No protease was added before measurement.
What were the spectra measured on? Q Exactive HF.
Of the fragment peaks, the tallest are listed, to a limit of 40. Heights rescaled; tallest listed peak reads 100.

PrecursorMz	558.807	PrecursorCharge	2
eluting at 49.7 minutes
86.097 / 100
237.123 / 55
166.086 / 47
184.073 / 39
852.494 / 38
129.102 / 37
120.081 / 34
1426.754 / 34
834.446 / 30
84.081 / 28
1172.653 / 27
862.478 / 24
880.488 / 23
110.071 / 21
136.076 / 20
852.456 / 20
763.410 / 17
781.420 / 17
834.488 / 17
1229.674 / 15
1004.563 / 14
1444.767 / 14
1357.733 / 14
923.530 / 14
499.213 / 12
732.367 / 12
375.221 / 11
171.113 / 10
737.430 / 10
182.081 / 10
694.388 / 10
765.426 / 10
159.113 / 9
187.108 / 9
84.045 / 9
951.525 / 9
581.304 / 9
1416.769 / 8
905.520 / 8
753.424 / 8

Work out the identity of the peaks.
imm K-NH3 = 84.081 | imm L/I = 86.097 | imm H = 110.071 | imm F = 120.081 | int. SV-CO = 159.113 | y1 = 166.086 | int. VA = 171.113 | int. SV = 187.108 | y2 = 237.123 | b5 = 581.304 | b6 = 694.388 | a7 = 753.424 | b7-H2O = 763.410 | b7 = 781.420 | a8 = 852.494 | b8-H2O = 862.478 | b8 = 880.488 | a9 = 923.530 | b9 = 951.525

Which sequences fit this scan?
HTKDVLSVAF (99%)

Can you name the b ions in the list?
b5, b6, b7, b8 and b9.

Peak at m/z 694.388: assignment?
m/z 694.388 is b6: the first 6 residues (HTKDVL), charge 1+.

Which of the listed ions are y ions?
y1 and y2.